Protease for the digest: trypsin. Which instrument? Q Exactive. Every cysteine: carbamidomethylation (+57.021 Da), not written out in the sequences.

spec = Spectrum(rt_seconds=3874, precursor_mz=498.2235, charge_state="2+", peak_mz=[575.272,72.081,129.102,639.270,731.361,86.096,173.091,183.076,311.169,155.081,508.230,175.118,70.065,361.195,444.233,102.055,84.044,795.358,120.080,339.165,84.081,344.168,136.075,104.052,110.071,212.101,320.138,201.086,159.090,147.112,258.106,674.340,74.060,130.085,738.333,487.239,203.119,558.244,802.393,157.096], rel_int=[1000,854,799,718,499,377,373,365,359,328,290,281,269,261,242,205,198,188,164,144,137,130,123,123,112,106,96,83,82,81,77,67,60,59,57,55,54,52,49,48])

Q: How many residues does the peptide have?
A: Residues: 8.

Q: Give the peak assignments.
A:
m/z 72.081: imm(V)
m/z 84.044: imm(E-H2O)
m/z 102.055: a1
m/z 104.052: imm(M)
m/z 129.102: GV-CO internal
m/z 157.096: GV internal
m/z 159.090: imm(W)
m/z 173.091: a2
m/z 175.118: y1
m/z 183.076: b2-H2O
m/z 201.086: b2
m/z 258.106: b3
m/z 320.138: y4++
m/z 339.165: b4-H2O
m/z 344.168: y2-NH3
m/z 361.195: y2
m/z 444.233: y3-CH4SO
m/z 508.230: y3
m/z 575.272: y4-CH4SO
m/z 639.270: y4
m/z 674.340: y5-CH4SO
m/z 731.361: y6-CH4SO
m/z 738.333: y5
m/z 795.358: y6
m/z 802.393: y7-CH4SO

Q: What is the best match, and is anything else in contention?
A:
  EAGVMM(ox)WR (prob. 98%)